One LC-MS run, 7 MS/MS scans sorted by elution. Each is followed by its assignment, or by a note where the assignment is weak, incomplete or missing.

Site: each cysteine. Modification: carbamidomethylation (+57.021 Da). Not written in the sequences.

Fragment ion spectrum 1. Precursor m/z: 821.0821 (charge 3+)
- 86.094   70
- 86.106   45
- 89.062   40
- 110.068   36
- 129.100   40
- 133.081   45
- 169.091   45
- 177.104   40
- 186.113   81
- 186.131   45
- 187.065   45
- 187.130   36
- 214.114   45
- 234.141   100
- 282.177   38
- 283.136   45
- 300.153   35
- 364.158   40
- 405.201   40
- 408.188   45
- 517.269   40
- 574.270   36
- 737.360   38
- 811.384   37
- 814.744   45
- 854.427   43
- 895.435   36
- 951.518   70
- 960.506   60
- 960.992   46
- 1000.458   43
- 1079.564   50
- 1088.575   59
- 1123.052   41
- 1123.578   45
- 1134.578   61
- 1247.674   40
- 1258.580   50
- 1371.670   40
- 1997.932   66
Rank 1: ELGEIPFYGHALTDTGMILIDR
Certainty: 0.60
Alternatives: none
Interpreted peaks: 86.094 = imm. L/I, 110.068 = imm. H, 300.153 = b3, 517.269 = y9(2+), 1134.578 = y10, 1247.674 = y11

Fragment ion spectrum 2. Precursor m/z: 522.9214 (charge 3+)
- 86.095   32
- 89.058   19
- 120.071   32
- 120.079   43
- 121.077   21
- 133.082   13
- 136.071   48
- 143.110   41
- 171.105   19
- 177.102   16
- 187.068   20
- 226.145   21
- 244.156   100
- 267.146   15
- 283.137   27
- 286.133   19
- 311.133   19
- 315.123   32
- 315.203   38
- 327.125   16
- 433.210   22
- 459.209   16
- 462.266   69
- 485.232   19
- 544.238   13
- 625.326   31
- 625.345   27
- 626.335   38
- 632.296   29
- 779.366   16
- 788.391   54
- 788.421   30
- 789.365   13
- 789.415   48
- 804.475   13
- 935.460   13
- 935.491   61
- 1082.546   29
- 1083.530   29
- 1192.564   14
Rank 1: GLDAQFFYYFAPK
Certainty: 0.99
Alternatives: none
Calculated mass: 1565.7555 Da
Backbone bonds with an ion: 7 of 12
Interpreted peaks: 86.095 = imm. L/I, 120.079 = imm. F, 286.133 = b3, 315.203 = y3, 462.266 = y4, 485.232 = b5, 625.326 = y5, 632.296 = b6, 779.366 = b7, 788.391 = y6, 935.460 = y7, 1082.546 = y8

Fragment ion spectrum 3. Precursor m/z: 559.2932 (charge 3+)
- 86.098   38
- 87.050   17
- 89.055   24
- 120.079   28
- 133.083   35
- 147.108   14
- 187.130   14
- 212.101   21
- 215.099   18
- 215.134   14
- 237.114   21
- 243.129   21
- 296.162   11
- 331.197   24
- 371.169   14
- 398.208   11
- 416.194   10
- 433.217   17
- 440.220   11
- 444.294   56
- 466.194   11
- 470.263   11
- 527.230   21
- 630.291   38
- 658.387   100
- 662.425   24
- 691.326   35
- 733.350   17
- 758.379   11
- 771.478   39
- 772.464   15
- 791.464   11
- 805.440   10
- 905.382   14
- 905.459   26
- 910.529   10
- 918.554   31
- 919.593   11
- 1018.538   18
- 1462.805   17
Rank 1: VDPNGFQFLVDLGVR
Certainty: 0.90
Alternatives: none
Calculated mass: 1674.8730 Da
Backbone bonds with an ion: 6 of 14
Interpreted peaks: 86.098 = imm. L/I, 120.079 = imm. F, 215.099 = b2, 416.194 = int. PNGF, 444.294 = y4, 466.194 = b5-NH3, 630.291 = b6, 658.387 = y6, 691.326 = int. PNGFQF, 771.478 = y7, 918.554 = y8

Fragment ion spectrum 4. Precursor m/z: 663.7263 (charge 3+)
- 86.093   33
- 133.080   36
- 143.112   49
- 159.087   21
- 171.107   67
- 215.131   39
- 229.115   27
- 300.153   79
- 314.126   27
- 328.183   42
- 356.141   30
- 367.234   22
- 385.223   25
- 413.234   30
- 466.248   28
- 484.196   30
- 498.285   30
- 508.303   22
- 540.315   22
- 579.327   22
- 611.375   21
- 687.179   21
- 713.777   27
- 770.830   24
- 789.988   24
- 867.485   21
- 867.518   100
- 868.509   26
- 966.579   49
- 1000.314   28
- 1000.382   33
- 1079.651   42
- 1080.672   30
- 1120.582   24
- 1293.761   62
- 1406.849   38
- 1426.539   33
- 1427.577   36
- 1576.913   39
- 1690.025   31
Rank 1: AVELGLIDVLVGTHAILGAK
Certainty: 0.90
Alternatives: none
Calculated mass: 1988.1670 Da
Backbone bonds with an ion: 7 of 19
Interpreted peaks: 300.153 = b3, 413.234 = b4, 867.518 = y9, 966.579 = y10, 1079.651 = y11, 1293.761 = y13, 1406.849 = y14, 1576.913 = y16, 1690.025 = y17

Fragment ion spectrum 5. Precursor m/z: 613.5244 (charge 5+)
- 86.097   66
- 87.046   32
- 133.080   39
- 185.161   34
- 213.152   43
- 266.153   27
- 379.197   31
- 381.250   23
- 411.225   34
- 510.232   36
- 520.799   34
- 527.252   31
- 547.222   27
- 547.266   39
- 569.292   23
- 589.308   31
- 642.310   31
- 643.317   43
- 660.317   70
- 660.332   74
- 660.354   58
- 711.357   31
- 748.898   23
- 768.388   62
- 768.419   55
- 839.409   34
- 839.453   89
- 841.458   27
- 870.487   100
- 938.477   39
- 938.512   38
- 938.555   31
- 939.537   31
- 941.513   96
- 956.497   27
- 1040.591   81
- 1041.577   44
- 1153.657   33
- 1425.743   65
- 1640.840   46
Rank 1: APYTNLPIAVLVNGGSASASEIVAGALQDHK
Certainty: 0.90
Alternatives: none
Calculated mass: 3062.6037 Da
Backbone bonds with an ion: 12 of 30
Interpreted peaks: 86.097 = imm. L/I, 381.250 = int. PIAV, 411.225 = y8-H2O(2+), 510.232 = y4-NH3, 527.252 = y4, 643.317 = b6-NH3, 660.332 = b6, 748.898 = y15(2+), 768.388 = y7, 839.453 = y8, 870.487 = b8, 938.512 = y9, 941.513 = b9, 1040.591 = b10, 1153.657 = b11, 1425.743 = y14, 1640.840 = y17

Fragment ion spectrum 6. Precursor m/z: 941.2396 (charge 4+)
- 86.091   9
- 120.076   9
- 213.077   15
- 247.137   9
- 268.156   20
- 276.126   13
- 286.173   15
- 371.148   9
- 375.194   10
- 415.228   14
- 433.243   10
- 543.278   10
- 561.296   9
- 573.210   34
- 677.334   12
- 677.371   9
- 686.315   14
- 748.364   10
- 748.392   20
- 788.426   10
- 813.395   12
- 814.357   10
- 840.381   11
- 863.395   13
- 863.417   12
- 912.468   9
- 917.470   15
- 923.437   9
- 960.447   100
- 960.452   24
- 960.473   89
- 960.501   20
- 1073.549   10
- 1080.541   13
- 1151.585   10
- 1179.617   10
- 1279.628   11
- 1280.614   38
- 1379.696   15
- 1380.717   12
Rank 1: VSVVFQSFGFVPIETPHLEYAEVLLPDASSDIQK
Certainty: 0.60
Alternatives: none
Interpreted peaks: 286.173 = b3, 677.334 = y6, 748.392 = y7, 863.417 = y8, 960.473 = y9, 1073.549 = y10, 1080.541 = b10-H2O, 1179.617 = b11-H2O, 1279.628 = b23-H2O(2+)

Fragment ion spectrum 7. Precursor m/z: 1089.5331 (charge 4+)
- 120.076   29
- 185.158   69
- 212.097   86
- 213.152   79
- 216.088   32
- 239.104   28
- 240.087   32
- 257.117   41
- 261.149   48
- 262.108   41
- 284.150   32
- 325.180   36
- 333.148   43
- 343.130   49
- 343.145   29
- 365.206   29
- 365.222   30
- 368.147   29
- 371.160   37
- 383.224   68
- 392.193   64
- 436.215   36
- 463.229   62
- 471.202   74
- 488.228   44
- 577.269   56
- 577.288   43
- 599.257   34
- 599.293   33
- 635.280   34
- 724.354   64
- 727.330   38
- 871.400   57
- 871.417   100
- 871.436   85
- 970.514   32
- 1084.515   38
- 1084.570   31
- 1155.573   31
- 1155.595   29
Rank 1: VLSTIGSQTNYGTNTNFPNMQQQLTYLNAANVFFNAMNK
Certainty: 0.60
Alternatives: none
Interpreted peaks: 343.145 = int. PNM, 383.224 = b4-H2O, 392.193 = y3, 436.215 = y7(2+), 463.229 = y4, 471.202 = int. PNMQ, 577.269 = y5, 599.257 = int. PNMQQ, 724.354 = y6, 871.417 = y7, 1084.515 = y9, 1155.573 = y10

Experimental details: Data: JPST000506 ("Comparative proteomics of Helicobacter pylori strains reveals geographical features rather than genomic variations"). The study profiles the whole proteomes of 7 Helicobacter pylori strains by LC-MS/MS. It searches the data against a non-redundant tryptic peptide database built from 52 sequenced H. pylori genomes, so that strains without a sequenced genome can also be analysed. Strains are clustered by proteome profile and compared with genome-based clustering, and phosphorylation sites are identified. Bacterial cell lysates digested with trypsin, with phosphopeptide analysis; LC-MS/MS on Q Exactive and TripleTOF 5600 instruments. Recorded for this sample: organism: Helicobacter pylori. Proteolytic enzyme: trypsin.